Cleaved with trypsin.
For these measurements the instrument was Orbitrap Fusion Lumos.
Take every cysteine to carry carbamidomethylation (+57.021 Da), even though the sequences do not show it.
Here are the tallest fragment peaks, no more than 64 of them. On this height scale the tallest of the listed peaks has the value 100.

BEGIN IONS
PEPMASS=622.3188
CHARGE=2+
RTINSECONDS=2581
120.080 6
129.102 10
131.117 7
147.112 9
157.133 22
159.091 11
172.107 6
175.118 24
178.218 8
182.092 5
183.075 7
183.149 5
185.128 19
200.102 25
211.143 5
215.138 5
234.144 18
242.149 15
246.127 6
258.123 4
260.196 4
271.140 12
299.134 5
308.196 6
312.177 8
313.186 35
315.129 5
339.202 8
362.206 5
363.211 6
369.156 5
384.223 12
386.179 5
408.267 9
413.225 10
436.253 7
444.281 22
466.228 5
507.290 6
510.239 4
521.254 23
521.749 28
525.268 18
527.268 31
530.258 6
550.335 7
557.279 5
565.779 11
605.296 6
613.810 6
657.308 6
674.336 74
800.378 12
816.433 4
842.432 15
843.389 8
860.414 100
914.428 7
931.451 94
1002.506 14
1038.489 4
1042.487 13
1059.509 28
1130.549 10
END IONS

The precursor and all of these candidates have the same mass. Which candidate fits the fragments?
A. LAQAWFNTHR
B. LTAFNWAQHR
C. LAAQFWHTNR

A (LAQAWFNTHR). Totals of matched b and y ions: 15 for A, 5 for B and 9 for C.

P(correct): 99%
Ion assignments:
  175.118 y1
  312.177 y2
  413.225 y3
  527.268 y4
  674.336 y5
  860.414 y6
  931.451 y7
  466.228 y7(2+)
  1059.509 y8
  530.258 y8(2+)
  1130.549 y9
  565.779 y9(2+)
  185.128 b2
  313.186 b3
  384.223 b4
  510.239 y4-NH3
  657.308 y5-NH3
  843.389 y6-NH3
  914.428 y7-NH3
  1042.487 y8-NH3
  521.254 y8-H2O(2+)
  521.749 y8-NH3(2+)
  157.133 a2
  613.810 precursor-NH3(2+)
  172.107 int. AQ-CO
  200.102 int. AQ
  258.123 int. AW
  271.140 int. AQA
  386.179 int. QAW
  120.080 Imm-F
  159.091 Imm-W